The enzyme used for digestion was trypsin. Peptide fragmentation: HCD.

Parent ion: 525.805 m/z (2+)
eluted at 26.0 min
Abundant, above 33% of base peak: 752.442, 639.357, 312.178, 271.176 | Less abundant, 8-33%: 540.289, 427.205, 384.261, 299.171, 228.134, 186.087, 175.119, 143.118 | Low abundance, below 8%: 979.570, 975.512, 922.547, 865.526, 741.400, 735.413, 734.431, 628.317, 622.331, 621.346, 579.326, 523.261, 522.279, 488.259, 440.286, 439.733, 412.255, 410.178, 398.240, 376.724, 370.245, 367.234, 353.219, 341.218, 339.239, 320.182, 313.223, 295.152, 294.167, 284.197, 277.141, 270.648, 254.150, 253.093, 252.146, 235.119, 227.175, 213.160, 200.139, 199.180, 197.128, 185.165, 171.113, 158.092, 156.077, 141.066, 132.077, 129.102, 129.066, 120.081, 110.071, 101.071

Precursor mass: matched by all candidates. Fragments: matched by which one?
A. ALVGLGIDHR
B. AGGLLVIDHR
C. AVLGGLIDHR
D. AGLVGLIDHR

Candidate B.

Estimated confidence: high
Peak annotations:
175.119,y1
312.178,y2
427.205,y3
540.289,y4
639.357,y5
320.182,y5(2+)
752.442,y6
376.724,y6(2+)
865.526,y7
922.547,y8
979.570,y9
129.066,b2
186.087,b3
299.171,b4
412.255,b5
294.167,y2-H2O
295.152,y2-NH3
410.178,y3-NH3
522.279,y4-H2O
523.261,y4-NH3
621.346,y5-H2O
622.331,y5-NH3
734.431,y6-H2O
735.413,y6-NH3
101.071,a2
158.092,a3
271.176,a4
384.261,a5
143.118,internal GL-CO
171.113,internal GL
185.165,internal LV-CO
199.180,internal LL-CO
213.160,internal LV
227.175,internal LL
228.134,internal GGL
253.093,internal DH
284.197,internal GLL
341.218,internal GGLL
110.071,Imm-H